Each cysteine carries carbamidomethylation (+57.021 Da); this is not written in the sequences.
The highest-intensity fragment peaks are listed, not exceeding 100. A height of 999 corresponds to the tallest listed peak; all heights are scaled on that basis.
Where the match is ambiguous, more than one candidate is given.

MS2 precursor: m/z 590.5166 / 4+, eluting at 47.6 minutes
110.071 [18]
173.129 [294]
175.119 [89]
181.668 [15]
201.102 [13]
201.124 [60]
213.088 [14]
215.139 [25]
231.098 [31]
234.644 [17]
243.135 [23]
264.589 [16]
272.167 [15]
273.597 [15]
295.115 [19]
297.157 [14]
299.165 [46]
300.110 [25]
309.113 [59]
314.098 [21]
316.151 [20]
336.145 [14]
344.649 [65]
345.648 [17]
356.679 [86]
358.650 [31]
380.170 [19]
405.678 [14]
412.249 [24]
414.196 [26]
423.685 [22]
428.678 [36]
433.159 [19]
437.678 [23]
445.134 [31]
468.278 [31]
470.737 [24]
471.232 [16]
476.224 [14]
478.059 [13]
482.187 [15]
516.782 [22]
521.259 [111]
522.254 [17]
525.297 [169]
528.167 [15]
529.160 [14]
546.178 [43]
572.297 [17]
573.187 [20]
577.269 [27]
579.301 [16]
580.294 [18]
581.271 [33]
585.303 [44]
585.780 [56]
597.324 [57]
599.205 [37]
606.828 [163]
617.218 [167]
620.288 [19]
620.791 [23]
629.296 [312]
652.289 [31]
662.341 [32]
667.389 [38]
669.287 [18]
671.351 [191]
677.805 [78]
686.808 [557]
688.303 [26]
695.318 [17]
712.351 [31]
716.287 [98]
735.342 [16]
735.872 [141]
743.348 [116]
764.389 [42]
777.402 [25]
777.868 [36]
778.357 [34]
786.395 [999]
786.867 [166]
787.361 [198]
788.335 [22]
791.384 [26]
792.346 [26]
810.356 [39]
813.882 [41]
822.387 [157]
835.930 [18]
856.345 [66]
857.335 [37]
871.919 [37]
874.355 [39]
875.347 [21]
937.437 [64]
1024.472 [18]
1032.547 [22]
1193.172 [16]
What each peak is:
y1 175.119
y3 468.278
y3^2 234.644
y4 597.324
y4^2 299.165
y5 712.351
y5^2 356.679
y6^2 414.196
y7^2 470.737
y8^2 521.259
y9^2 585.780
y10^2 629.296
y11^2 686.808
y12^2 743.348
y13^2 786.867
y14^2 822.387
y15^2 871.919
b3 445.134
b4 546.178
b4^2 273.597
b5 617.218
b5^2 309.113
b6 716.287
b6^2 358.650
b8 874.355
b8^2 437.678
y4-NH3 580.294
y5-NH3 695.318
y6-NH3 810.356
y6-NH3^2 405.678
y8-NH3 1024.472
y9-NH3^2 577.269
y10-H2O^2 620.288
y11-H2O^2 677.805
y13-H2O^2 777.868
y13-NH3^2 778.357
y14-NH3^2 813.882
b4-H2O 528.167
b4-H2O^2 264.589
b5-H2O 599.205
b5-H2O^2 300.110
b6-CH4SO 652.289
b8-H2O 856.345
b8-H2O^2 428.678
SI-CO internal 173.129
SI internal 201.124
ET-H2O internal 213.088
TL internal 215.139
ET internal 231.098
SID internal 316.151
DSET internal 433.159
imm(H) 110.071
y10-H2O^2 isotope 620.791
y13^2 isotope 787.361
Candidates:
1. CM(+15.99)HTAVASIDSETLDDEHRR: 0.99
Chemical formula: C93H151N31O37S2; Explained intensity: 58%; Bonds covered: 16 of 19; Protein: Group 2 truncated hemoglobin GlbO (glbO, P9WN23); Residues: 91-110; Taxon: Mycobacterium tuberculosis; Measured neutral mass: 2358.037 Da; Order not fixed by the main ion series: C1-H3, H18-R19

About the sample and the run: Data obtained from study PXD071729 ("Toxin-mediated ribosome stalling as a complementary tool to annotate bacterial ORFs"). The sample analysed here came from Mycobacterium tuberculosis H37Rv. Cultures induced with anhydrotetracycline 36 h, labelled with azidohomoalanine 12 h; newly synthesized proteins captured on alkyne click-chemistry resin, on-column trypsin digestion; label-free LC-MS/MS on Orbitrap Eclipse. Protein digestion was performed with trypsin. Data acquired on Orbitrap Eclipse.